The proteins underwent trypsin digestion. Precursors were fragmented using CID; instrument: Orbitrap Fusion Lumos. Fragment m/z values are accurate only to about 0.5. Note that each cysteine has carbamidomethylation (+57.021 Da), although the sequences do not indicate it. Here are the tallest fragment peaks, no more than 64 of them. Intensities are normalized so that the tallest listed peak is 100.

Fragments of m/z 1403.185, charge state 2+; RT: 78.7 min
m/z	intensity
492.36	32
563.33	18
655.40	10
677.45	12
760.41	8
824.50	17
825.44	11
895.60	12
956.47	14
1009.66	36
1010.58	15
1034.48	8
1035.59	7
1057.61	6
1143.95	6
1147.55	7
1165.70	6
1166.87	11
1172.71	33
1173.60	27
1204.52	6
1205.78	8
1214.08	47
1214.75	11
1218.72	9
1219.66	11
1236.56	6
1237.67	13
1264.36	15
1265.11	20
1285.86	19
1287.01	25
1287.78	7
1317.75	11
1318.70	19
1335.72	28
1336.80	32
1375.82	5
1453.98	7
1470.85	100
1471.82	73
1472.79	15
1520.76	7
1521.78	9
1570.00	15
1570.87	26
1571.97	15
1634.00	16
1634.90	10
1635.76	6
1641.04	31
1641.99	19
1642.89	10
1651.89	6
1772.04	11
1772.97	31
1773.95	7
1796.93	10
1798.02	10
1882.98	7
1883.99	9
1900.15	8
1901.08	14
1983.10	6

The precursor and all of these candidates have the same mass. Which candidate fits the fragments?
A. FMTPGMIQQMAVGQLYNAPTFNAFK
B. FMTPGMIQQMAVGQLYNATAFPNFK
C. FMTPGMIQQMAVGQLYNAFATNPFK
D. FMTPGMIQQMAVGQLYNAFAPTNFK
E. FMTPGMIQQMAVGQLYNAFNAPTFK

E, FMTPGMIQQMAVGQLYNAFNAPTFK. Matched b and y ion counts: 19 for A, 19 for B, 20 for C, 20 for D and 22 for E.

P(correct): 0.99
Fragment assignments: 492.36 -> y4, 563.33 -> y5, 677.45 -> y6, 824.50 -> y7, 895.60 -> y8, 1009.66 -> y9, 1172.71 -> y10, 1285.86 -> y11, 1470.85 -> y13, 1570.00 -> y14, 1641.04 -> y15, 1772.04 -> y16, 1900.15 -> y17, 1214.08 -> y22++, 1264.36 -> y23++, 1034.48 -> b9, 1165.70 -> b10, 1236.56 -> b11, 1335.72 -> b12, 1520.76 -> b14, 1634.00 -> b15, 1796.93 -> b16, 1453.98 -> y13-NH3, 760.41 -> b7-H2O, 1147.55 -> b10-H2O, 1218.72 -> b11-H2O, 1219.66 -> b11-NH3, 1317.75 -> b12-H2O, 1318.70 -> b12-NH3, 1375.82 -> b13-NH3, 825.44 -> y7 isotope, 1010.58 -> y9 isotope, 1035.59 -> b9 isotope, 1173.60 -> y10 isotope, 1471.82 -> y13 isotope, 1634.90 -> b15 isotope, 1641.99 -> y15 isotope, 1798.02 -> b16 isotope